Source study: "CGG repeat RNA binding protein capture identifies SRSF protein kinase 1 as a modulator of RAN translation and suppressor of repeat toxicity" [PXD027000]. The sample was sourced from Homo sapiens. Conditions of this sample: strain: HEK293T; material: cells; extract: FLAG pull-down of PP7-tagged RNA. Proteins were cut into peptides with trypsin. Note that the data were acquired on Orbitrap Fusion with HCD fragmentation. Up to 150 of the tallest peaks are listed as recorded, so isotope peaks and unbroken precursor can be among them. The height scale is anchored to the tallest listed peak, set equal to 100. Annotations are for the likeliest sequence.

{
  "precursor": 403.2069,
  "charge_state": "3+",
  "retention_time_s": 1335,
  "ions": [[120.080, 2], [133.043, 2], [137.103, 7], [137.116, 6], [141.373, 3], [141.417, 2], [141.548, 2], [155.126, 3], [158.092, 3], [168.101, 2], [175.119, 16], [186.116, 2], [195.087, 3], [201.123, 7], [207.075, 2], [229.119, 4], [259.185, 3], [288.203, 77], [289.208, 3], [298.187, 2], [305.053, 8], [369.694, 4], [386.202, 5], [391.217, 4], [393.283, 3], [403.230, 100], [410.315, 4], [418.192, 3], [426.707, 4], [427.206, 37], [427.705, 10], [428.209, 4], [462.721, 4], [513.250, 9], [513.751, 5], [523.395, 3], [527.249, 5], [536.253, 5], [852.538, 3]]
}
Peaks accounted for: 120.080: imm. F | 137.116: y1-H2O | 155.126: y1 | 369.694: b5++ | 427.206: b6++ | 427.705: b6++ isotope | 428.209: b6++ 2nd isotope | 462.721: b7++ | 527.249: b8++
ID: FR(+10)R(+10)EEDAEK(+8)
Est. probability: 98%
Formula: C31[13C]18H78N6[15N]10O18 | Calculated mass: 1206.5987 Da | Precursor error: +0.1 ppm | Intensity explained: 20% | Source protein: Splicing factor U2AF 35 kDa subunit (U2AF1, Q01081) | Species: Homo sapiens | Measured neutral mass: 1206.599 Da | Stretches of unproven order: F1-E5